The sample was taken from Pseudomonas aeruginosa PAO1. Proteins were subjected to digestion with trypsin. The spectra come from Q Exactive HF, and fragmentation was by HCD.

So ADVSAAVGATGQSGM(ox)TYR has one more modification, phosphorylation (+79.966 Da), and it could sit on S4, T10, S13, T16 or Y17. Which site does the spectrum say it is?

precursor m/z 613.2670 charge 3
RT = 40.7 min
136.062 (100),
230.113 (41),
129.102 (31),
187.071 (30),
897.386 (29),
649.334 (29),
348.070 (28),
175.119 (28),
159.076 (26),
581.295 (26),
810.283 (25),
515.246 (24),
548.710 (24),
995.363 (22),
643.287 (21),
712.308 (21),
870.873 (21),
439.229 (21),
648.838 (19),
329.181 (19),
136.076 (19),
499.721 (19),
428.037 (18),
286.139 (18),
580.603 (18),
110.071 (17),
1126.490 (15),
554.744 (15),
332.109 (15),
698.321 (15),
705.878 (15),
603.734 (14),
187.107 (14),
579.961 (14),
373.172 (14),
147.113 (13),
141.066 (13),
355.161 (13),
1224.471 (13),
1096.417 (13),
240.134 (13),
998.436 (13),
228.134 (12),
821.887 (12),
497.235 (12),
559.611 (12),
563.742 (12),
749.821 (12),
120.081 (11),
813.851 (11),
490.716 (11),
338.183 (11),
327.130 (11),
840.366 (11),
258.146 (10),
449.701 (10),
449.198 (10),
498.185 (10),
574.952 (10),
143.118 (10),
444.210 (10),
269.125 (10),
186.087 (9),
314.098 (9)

ADVSAAVGATGQS(ph)GM(ox)TYR, with S13 as the site. A modification at S13 accounts for y8^2 at 498.185, y6 at 810.283 and y8 at 995.363, whereas one at T10 does not. Compatible with y3 at 439.229 and y5 at 643.287: S13. Not compatible: T16. On the basis of y2 at 338.183, y3 at 439.229 and y5 at 643.287, the site that fits is S13, not Y17.

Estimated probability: 0.99
Annotated peaks:
| m/z | ion |
|---|---|
| 175.12 | y1 |
| 338.18 | y2 |
| 439.23 | y3 |
| 643.29 | y5 |
| 810.28 | y6 |
| 995.36 | y8 |
| 498.19 | y8^2 |
| 1096.42 | y9 |
| 548.71 | y9^2 |
| 1224.47 | y11 |
| 187.07 | b2 |
| 286.14 | b3 |
| 373.17 | b4 |
| 444.21 | b5 |
| 515.25 | b6 |
| 712.31 | y6-98 |
| 840.37 | y7-98 |
| 897.39 | y8-98 |
| 449.20 | y8-98^2 |
| 998.44 | y9-98 |
| 499.72 | y9-98^2 |
| 1126.49 | y11-98 |
| 603.73 | y11-18^2 |
| 355.16 | b4-18 |
| 497.24 | b6-18 |
| 159.08 | a2 |
| 258.15 | a3 |
| 580.60 | parent-98^3 |
| 186.09 | internal GQ |
| 187.11 | internal VS |
| 228.13 | internal AVG |
| 230.11 | internal SAA |
| 329.18 | internal VSAA |
| 136.08 | immonium Y |
| 449.70 | y8-98^2 M+1 |